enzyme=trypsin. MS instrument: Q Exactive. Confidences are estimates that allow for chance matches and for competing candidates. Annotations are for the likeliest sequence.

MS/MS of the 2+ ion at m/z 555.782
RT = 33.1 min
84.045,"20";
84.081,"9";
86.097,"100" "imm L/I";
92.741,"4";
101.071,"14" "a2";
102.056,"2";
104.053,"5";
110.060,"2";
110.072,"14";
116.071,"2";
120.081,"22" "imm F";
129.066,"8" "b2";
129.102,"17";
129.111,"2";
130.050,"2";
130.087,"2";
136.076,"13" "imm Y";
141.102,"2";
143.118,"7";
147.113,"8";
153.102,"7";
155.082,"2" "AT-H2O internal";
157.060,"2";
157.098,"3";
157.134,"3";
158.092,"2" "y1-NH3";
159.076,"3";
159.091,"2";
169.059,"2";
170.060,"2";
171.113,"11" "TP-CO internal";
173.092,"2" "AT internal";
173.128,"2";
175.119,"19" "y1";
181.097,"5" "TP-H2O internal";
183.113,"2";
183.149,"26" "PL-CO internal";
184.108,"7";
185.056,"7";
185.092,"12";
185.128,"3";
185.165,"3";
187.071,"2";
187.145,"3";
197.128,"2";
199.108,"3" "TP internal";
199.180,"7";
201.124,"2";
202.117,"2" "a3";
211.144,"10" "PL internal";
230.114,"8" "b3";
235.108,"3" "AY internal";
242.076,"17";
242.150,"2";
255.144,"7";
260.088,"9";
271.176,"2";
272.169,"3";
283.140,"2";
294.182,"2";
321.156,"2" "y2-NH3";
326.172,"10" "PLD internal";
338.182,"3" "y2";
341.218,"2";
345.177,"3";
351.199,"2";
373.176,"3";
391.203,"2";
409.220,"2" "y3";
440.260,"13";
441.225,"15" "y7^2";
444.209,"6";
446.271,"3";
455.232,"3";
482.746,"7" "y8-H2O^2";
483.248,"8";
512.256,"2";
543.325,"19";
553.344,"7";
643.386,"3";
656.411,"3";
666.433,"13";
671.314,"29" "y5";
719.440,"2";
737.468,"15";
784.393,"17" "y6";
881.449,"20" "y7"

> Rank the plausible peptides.
GATPLDFAYR
Confidence: secure
Likely interfering peptide: DSGLAIIPAPR (2+), giving b3 at 260.088; y4 at 440.260; b5 at 444.209; y5 at 553.344; y6 at 666.433; y7 at 737.468